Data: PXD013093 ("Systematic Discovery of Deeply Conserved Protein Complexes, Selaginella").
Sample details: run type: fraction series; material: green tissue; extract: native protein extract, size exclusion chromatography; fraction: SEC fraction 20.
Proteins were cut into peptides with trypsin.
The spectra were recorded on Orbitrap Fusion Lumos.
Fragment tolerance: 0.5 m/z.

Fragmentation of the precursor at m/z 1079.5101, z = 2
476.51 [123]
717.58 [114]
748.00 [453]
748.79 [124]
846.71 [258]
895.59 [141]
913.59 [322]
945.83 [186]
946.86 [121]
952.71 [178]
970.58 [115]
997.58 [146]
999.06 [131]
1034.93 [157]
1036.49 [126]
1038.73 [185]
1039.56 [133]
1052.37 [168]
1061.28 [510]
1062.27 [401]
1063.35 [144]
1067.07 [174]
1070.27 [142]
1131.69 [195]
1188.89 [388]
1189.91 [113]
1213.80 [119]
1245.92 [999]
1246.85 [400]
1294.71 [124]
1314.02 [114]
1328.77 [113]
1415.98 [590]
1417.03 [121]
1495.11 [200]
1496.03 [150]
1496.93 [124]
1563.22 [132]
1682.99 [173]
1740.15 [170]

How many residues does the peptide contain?
It has 19 residues.

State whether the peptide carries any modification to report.
Negative.

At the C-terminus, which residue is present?
It is lysine (K).

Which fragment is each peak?
mz,ion
476.51,y4
717.58,y6
846.71,y7
945.83,y8
1131.69,y9
1188.89,y10
1245.92,y11
1415.98,y13
1563.22,y14
913.59,b8
970.58,b9
1213.80,b11
1682.99,b15
895.59,b8-H2O
1294.71,b12-H2O
946.86,y8 isotope
1189.91,y10 isotope
1246.85,y11 isotope
1417.03,y13 isotope

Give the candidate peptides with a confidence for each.
DFMDSFGLGGWVEQISELK [0.99]

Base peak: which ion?
m/z 1245.92 represents y11, namely the last 11 residues (GGWVEQISELK), charge 1+.

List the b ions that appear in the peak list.
b8, b9, b11 and b15.

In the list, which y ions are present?
y4, y6, y7, y8, y9, y10, y11, y13 and y14.